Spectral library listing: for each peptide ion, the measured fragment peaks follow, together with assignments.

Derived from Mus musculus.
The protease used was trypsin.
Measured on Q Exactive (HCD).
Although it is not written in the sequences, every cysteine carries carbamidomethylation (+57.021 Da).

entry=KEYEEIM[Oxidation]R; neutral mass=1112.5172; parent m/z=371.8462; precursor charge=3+
84.045:195 "imm E-H2O";84.082:232 "imm K-NH3";86.097:999 "imm L/I";91.058:177;101.072:103
101.108:24 "a1";102.056:205 "imm E";110.072:49;111.045:29;120.081:29
129.055:56;129.103:190;130.051:23;130.087:27;133.105:30
136.076:134 "imm Y";141.066:48;143.118:34;147.066:46;147.113:44
157.134:107;175.119:117 "y1";185.129:84;187.072:34;197.129:40
199.181:124;227.176:31;231.133:24;240.135:62 "b2-H2O";241.083:22
241.640:29;244.092:21;258.158:165 "y2-CH4SO";285.010:221;297.157:24
308.162:36;322.155:156 "y2";342.694:49;343.187:80;345.068:39
351.699:31;355.071:183;374.252:42;403.199:29 "b3-H2O";409.214:61
421.209:59 "b3";435.240:51 "y3";444.732:100;459.269:28;482.276:29
500.284:26 "y4-CH4SO";501.275:54;503.295:56;506.764:129;550.250:29 "b4"
559.323:67;572.355:25;574.335:84;593.304:30;630.359:64
679.296:24 "b5";685.367:21;702.391:37;817.417:36
Estimated probability: 99%

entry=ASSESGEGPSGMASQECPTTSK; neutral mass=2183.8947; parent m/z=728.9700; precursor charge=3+
159.076:135 "b2";162.076:93;171.113:84;185.092:77 "internal PS";199.071:125 "internal SE-H2O"
210.088:85;216.098:157 "internal SQ";217.082:141 "internal SE";228.098:113 "b3-H2O";234.145:164 "y2"
255.145:104;258.144:89 "y5-H2O²⁺";272.172:161;286.103:84;335.191:247 "y3"
345.142:108 "internal SQE";354.179:88;357.140:145 "b4-H2O";386.214:93;410.167:85
466.711:153 "y8-H2O²⁺";483.197:76;501.210:87;502.222:98;533.293:999 "y5"
586.317:79;600.338:79;601.344:163;614.354:115;629.292:79
630.231:84 "b7-H2O";639.329:519;658.390:143;674.411:184;693.323:665 "y6"
702.406:234;705.269:76 "b8";752.320:248;760.323:79 "y15-H2O²⁺";769.335:137 "y15²⁺"
774.312:82;804.353:221 "y7-H2O";822.367:650 "y7";851.393:102;852.388:102
910.346:83;928.371:229 "b11-H2O";932.412:85 "y8-H2O";933.401:141 "y8-NH3";946.381:294 "b11"
950.426:176 "y8";1020.446:119;1037.456:662 "y9";1059.398:90 "b12-H2O";1067.469:120
1069.468:93;1077.418:234 "b12";1091.475:82 "y10-NH3";1108.483:323 "y10";1110.488:103
1149.480:94;1296.553:103 "y12";1297.532:94;1926.466:81
Estimated probability: 99%

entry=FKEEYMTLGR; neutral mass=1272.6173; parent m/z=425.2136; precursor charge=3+
100.051:33;101.071:37;102.055:119 "imm E";104.053:604 "imm M";110.072:53
112.087:46 "imm R-NH3";116.071:39;120.081:582 "imm F";129.066:30;129.102:477
136.076:722 "imm Y";143.118:66;147.113:47;158.092:91 "y1-NH3";159.091:47
172.107:41;175.119:257 "y1";181.097:38;187.144:184 "internal TL-CO";200.139:73
207.113:51;215.114:145 "y2-NH3";215.139:105 "internal TL";218.059:29;223.640:43 "y4²⁺"
231.097:40 "internal EE-CO";232.140:451 "y2";233.095:30 "internal MT";240.135:38;241.081:38 "internal EE-H2O"
247.144:34;259.092:87 "internal EE";276.171:80 "b2";312.654:33;326.652:44
328.198:49 "y3-NH3";335.166:109;345.171:30;345.224:536 "y3";354.174:126
376.685:38;377.185:49;387.198:41;402.247:70;404.143:32 "internal EEY-H2O"
405.213:43 "b3";415.184:50;422.156:57 "internal EEY";428.261:47 "y4-H2O";429.246:38 "y4-NH3"
446.272:999 "y4";486.303:37;523.257:34;534.258:68 "b4";550.255:47 "b9²⁺"
559.303:118 "y5-H2O";572.271:71;577.313:158 "y5";578.239:61;633.374:71
669.325:43 "a5";679.307:36 "b5-H2O";697.319:117 "b5";722.368:60 "y6-H2O"
Estimated probability: 98%

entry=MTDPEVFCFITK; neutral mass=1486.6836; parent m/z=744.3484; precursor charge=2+
104.053:999 "imm M";112.076:157;116.071:106;120.081:196 "imm F";147.112:210 "y1"
160.078:671;185.091:182 "internal DP-CO";187.144:262 "internal IT-CO";199.107:295 "internal PE-CO";205.100:442 "a2"
213.086:127 "internal DP";215.085:435 "b2-H2O";215.139:120 "internal IT";227.102:672 "internal PE";230.149:132 "y2-H2O"
233.095:322 "b2";248.160:225 "y2";299.060:143;308.106:165 "internal FC";326.170:462 "internal PEV"
330.112:427 "b3-H2O";342.128:269 "internal DPE";348.122:288 "b3";455.173:129 "internal FCF";508.310:251 "y4"
570.792:849 "y9²⁺";622.813:132;668.339:360 "y5";747.497:128;759.395:502
759.705:123;815.412:889 "y6";865.432:159;872.470:171;914.467:365 "y7"
919.650:122;945.640:127;987.503:140;1043.511:379 "y8";1134.561:262
1140.566:943 "y9";1141.587:507;1255.587:303 "y10"
Estimated probability: 99%